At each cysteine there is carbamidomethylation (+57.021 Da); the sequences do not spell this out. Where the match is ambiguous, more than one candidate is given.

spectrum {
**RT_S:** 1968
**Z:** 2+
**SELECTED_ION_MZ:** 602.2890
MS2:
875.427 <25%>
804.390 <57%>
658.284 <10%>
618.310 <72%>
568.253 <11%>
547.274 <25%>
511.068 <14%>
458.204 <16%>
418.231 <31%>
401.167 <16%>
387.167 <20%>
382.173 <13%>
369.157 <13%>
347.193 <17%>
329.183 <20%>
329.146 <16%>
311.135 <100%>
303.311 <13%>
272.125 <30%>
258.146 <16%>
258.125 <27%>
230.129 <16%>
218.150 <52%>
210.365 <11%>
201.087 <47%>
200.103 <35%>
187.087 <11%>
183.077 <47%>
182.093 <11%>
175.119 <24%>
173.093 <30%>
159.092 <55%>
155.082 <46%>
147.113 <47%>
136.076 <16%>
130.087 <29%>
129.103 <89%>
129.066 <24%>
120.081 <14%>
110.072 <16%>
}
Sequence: EAQAWAEAEAK - high
Calculated monoisotopic mass: 1202.5568 Da
Matched intensity: 81%
Protein: LIM domain only 7 (Lmo7, A0AAQ4VMW3)
Observed mass: 1202.563 Da
Order not fixed by the main ion series: E1-A2
Interpreted peaks: 147.113 y1+, 218.150 y2+, 347.193 y3+, 418.231 y4+, 547.274 y5+, 618.310 y6+, 804.390 y7+, 875.427 y8+, 201.087 b2+, 329.146 b3+, 129.103 y1-H2O+, 130.087 y1-NH3+, 329.183 y3-H2O+, 183.077 b2-H2O+, 311.135 b3-H2O+, 382.173 b4-H2O+, 568.253 b5-H2O+, 173.093 a2+, 200.103 int AQ, 230.129 int AW-CO, 258.125 int AW, 272.125 int AEA, 369.157 int WAE-H2O, 387.167 int WAE, 401.167 int AEAE, 458.204 int AWAE, 159.092 immonium W

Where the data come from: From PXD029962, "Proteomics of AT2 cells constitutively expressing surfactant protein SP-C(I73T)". Sample: Mus musculus. Experimental condition: strain: C57BL/6J; material: isolated lung alveolar type 2 cells; genotype: Sftpc I73T knock-in with Emc3 deletion in AT2 cells (I73T/CreERT;Emc3 flox/flox). The protein sample was treated with trypsin for digestion. Measured on Q Exactive HF (HCD).